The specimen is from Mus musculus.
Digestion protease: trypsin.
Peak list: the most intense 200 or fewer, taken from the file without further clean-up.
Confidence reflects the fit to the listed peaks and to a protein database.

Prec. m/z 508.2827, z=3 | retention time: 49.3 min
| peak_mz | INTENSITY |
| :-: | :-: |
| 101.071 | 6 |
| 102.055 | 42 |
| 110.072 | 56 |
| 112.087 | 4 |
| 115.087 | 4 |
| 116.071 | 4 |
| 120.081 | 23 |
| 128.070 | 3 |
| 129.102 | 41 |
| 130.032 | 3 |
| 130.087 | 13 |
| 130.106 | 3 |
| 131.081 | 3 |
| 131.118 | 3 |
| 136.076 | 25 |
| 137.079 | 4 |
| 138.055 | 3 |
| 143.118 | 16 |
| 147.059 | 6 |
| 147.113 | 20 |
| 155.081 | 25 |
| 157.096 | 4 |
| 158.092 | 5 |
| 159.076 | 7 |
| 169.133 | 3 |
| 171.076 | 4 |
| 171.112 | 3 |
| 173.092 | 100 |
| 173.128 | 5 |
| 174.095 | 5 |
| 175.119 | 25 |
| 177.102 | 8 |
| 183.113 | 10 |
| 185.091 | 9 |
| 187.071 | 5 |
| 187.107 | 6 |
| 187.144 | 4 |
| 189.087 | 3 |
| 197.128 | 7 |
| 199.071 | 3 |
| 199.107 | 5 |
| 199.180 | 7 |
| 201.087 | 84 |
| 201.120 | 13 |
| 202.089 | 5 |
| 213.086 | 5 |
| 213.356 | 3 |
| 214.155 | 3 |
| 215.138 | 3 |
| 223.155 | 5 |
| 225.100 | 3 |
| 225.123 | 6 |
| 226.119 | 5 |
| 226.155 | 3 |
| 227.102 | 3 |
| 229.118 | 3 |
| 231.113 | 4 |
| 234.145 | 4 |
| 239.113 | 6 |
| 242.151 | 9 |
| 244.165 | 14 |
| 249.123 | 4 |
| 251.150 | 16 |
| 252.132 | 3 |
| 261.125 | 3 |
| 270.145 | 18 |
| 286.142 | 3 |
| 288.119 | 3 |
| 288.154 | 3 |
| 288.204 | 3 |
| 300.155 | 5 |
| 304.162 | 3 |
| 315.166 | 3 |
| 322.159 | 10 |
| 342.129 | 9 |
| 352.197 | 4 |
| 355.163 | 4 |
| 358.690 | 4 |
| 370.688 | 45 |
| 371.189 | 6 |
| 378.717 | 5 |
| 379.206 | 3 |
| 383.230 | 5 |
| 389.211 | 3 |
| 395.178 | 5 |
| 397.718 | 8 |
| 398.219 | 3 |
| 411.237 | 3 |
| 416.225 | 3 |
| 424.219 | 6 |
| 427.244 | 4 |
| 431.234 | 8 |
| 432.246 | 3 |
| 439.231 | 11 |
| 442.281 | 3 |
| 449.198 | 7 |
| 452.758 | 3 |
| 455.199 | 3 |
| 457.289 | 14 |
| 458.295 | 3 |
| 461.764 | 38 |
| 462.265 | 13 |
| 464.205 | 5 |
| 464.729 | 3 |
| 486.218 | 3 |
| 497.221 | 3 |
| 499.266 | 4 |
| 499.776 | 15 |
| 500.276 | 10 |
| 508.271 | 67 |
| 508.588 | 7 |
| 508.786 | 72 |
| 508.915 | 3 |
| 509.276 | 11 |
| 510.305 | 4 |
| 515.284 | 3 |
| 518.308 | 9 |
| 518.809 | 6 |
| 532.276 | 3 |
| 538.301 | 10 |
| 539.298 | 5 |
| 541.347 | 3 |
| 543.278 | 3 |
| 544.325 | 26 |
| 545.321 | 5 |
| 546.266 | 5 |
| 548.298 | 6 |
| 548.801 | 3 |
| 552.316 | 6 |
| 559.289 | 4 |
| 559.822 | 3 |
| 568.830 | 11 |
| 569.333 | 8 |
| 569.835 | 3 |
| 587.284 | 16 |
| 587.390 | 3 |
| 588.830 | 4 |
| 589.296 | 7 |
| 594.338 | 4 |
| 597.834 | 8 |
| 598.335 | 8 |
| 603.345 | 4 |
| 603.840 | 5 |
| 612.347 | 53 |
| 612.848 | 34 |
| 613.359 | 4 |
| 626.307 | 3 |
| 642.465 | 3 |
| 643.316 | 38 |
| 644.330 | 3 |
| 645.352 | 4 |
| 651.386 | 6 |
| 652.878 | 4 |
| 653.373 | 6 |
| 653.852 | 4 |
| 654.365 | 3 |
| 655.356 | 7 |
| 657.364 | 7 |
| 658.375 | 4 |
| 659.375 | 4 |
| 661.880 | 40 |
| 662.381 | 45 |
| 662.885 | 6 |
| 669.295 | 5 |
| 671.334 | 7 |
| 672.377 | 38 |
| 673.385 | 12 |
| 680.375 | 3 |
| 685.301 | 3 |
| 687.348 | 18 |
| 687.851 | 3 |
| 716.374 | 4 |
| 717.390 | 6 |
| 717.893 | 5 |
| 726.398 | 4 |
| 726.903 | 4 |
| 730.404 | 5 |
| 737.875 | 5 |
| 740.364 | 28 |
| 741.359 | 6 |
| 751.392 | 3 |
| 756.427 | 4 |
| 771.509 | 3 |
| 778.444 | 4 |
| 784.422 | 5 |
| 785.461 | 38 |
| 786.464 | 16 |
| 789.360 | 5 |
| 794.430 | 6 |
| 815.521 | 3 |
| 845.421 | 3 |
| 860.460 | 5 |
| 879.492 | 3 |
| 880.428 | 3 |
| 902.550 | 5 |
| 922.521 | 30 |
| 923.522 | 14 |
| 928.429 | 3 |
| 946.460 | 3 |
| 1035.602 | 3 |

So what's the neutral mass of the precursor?
It is 1521.826 Da, since (m/z − 1.00728) × 3 gives that value.

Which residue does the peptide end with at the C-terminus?
Lysine, written K.

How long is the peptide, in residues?
Residues: 14.

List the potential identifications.
AEVSTIHLQSPGRK
Est. probability: 99%

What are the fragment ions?
imm(Q) (101.071) | imm(E) (102.055) | imm(H) (110.072) | imm(R-NH3) (112.087) | y1-H2O (129.102) | y1-NH3 (130.087) | y1-H2O iso1 (130.106) | y1 (147.113) | int. PG (155.081) | int. SP-CO (157.096) | int. ST-H2O (171.076) | a2 (173.092) | a2 iso1 (174.095) | int. SP (185.091) | int. VS (187.107) | int. TI-CO (187.144) | int. ST (189.087) | int. TI-H2O (197.128) | b2 (201.087) | b2 iso1 (202.089) | int. LQ-CO (214.155) | int. TI (215.138) | int. IH-CO (223.155) | int. EV (229.118) | int. LQ (242.151) | int. IH (251.150) | int. VST-H2O (270.145) | int. VST (288.154) | b3 (300.155) | int. TIH (352.197) | int. HLQ (379.206) | int. STIH (439.231) | y8-H2O^2 (452.758) | y4 (457.289) | y4 iso1 (458.295) | y8^2 (461.764) | y8^2 iso1 (462.265) | y9^2 (518.308) | y9^2 iso1 (518.809) | y5 (544.325) | y10-H2O^2 (559.822) | y10^2 (568.830) | y10^2 iso1 (569.333) | y10^2 iso2 (569.835) | y11-H2O^2 (603.345) | y11^2 (612.347) | y11^2 iso1 (612.848) | y12-H2O^2 (652.878) | y12-NH3^2 (653.373) | y6-H2O (654.365) | y6-NH3 (655.356) | y12^2 (661.880) | y12^2 iso1 (662.381) | y12^2 iso2 (662.885) | y6 (672.377) | y6 iso1 (673.385) | y13-H2O^2 (717.390) | y13-H2O^2 iso1 (717.893) | y13^2 (726.398) | y13^2 iso1 (726.903) | y7 (785.461) | y7 iso1 (786.464) | y8 (922.521) | y8 iso1 (923.522) | y9 (1035.602)

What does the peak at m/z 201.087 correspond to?
The signal at m/z 201.087 corresponds to b2, namely the first 2 residues (AE), charge 1+.

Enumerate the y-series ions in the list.
y1, y4, y5, y6, y7, y8, y9, y10, y11, y12 and y13.

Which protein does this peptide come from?
Synemin (Synm, Q70IV5), residues 590 to 603.